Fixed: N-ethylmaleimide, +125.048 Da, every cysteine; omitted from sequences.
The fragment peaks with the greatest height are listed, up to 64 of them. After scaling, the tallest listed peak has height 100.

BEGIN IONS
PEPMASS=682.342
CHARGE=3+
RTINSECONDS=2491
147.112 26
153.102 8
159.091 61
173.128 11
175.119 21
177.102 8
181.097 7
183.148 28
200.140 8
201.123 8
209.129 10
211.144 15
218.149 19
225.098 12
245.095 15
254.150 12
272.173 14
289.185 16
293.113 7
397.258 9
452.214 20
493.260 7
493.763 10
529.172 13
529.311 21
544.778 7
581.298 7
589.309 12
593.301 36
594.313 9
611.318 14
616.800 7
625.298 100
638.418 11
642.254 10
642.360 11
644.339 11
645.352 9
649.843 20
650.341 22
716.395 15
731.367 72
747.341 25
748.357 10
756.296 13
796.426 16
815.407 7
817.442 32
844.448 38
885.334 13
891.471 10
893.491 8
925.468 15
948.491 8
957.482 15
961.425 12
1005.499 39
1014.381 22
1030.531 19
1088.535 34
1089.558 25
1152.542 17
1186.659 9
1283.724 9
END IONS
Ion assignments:
147.112	y_1
177.102	a_2
397.258	y_3
544.778	y_9++
625.298	b_11++
649.843	y_11++
650.341	y_11++ isotope
747.341	b_7
796.426	y_7
925.468	y_8
957.482	b_9
1088.535	y_9
Proposed peptide: GFNKNDAPLYEINGDHLK
ID confidence: fairly confident, 90%
Modifications: none; Molecular formula: C91H137N25O29; Calculated monoisotopic mass: 2044.0014 Da; Intensity explained: 26%; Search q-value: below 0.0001; Taxon: Rattus norvegicus; Residues the ladder does not order: G1-A7, P8-L9, I12-D15, H16-L17
Likely co-fragmented peptide: LPM[Oxidation]GMTAENLAAK (2+, m/z 681.84): b_2 211.144, y_2 218.149, y_3 289.185, y_7 716.395, y_8 817.442, y_10 1005.499, y_11 1152.542

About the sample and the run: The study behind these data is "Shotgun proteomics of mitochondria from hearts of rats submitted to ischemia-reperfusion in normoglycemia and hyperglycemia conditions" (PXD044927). The biological material was derived from Rattus norvegicus. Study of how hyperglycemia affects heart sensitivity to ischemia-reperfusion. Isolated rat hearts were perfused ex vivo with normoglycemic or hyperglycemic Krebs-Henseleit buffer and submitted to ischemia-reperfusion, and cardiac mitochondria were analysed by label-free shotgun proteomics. Sample conditions: material: cardiac mitochondria; treatment: ex vivo ischemia-reperfusion; medium: hyperglycemic Krebs-Henseleit buffer. Proteolysis was carried out with trypsin. Mass spectrometer used: Q Exactive HF.